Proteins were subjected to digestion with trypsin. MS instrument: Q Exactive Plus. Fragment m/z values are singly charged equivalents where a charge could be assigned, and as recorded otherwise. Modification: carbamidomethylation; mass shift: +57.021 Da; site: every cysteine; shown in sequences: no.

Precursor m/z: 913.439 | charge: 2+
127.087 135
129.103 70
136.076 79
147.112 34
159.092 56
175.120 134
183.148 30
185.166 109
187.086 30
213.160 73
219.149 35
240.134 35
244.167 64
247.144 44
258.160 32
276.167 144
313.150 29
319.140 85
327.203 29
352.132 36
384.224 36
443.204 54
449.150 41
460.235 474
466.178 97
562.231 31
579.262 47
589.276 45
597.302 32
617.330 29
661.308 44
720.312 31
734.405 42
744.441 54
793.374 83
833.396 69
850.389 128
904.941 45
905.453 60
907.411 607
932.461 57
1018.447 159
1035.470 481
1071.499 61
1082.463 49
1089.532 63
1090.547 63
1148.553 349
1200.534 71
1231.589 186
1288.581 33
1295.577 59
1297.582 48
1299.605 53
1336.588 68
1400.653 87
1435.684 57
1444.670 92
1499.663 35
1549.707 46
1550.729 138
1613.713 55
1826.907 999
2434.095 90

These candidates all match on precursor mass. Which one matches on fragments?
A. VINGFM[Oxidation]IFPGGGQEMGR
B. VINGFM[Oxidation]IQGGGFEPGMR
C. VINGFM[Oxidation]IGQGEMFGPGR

B, that is, VINGFM[Oxidation]IQGGGFEPGMR.

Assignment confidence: firm, 99%
Peak assignments: 175.120 (y1) | 460.235 (y4) | 589.276 (y5) | 793.374 (y7) | 850.389 (y8) | 907.411 (y9) | 1035.470 (y10) | 1148.553 (y11) | 1295.577 (y12) | 1499.663 (y14) | 1613.713 (y15) | 213.160 (b2) | 327.203 (b3) | 384.224 (b4) | 1090.547 (b11) | 443.204 (y4-NH3) | 1018.447 (y10-NH3) | 1231.589 (y12-CH4SO) | 1435.684 (y14-CH4SO) | 1549.707 (y15-CH4SO) | 661.308 (b6-NH3) | 185.166 (a2) | 319.140 (NGF internal) | 352.132 (GFM[Oxidation] internal) | 466.178 (NGFM[Oxidation] internal)